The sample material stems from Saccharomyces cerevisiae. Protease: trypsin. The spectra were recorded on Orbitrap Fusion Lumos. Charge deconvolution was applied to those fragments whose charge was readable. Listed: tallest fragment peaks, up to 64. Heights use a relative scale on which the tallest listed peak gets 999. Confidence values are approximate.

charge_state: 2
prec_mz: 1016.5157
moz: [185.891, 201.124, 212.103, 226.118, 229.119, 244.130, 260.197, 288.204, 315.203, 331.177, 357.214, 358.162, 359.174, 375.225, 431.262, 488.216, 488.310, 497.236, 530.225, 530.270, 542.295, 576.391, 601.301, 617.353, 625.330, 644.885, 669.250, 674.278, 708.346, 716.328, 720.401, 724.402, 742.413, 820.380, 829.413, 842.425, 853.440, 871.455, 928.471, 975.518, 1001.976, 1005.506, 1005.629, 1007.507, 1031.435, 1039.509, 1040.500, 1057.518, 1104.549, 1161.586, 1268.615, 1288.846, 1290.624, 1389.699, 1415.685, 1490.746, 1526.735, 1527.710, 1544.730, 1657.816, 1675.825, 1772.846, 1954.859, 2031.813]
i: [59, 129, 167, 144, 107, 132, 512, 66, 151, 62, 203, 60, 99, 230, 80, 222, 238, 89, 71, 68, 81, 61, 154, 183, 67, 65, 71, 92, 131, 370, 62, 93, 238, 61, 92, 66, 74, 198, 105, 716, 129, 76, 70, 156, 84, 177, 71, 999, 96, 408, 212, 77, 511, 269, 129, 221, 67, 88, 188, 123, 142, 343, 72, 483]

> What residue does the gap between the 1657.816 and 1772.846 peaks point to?
Gap of 115.030 observed, consistent with residue mass 115.027 for aspartate (D).

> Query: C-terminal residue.
Lysine (K).

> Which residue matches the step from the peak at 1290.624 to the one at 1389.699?
Gap of 99.075 observed, consistent with residue mass 99.068 for valine (V).

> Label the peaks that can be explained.
y2 at 260.197, y3 at 375.225, y4 at 488.310, y5 at 617.353, y8 at 975.518, y10 at 1161.586, y11 at 1290.624, y12 at 1389.699, y13 at 1490.746, y15 at 1675.825, b2 at 244.130, b3 at 357.214, b5 at 542.295, b7 at 742.413, b8 at 871.455, b9 at 928.471, b10 at 1057.518, b12 at 1268.615, b13 at 1415.685, b13^2+ at 708.346, b14 at 1544.730, b15 at 1657.816, b15^2+ at 829.413, b16 at 1772.846, b2-18 at 226.118, b6-18 at 625.330, b7-18 at 724.402, b8-18 at 853.440, b10-18 at 1039.509, b10-17 at 1040.500, b14-17 at 1527.710, p-18^2+ at 1007.507, internal TV at 201.124, internal PN at 212.103, internal DL at 229.119, internal EID at 358.162, internal PNF at 359.174, internal EPNF at 488.216, internal PNFEI at 601.301, internal PNFEID at 716.328

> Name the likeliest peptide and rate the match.
KDLGQTVEGEPNFEIDIK (almost certain)

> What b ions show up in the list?
b2, b3, b5, b7, b8, b9, b10, b12, b13, b14, b15 and b16.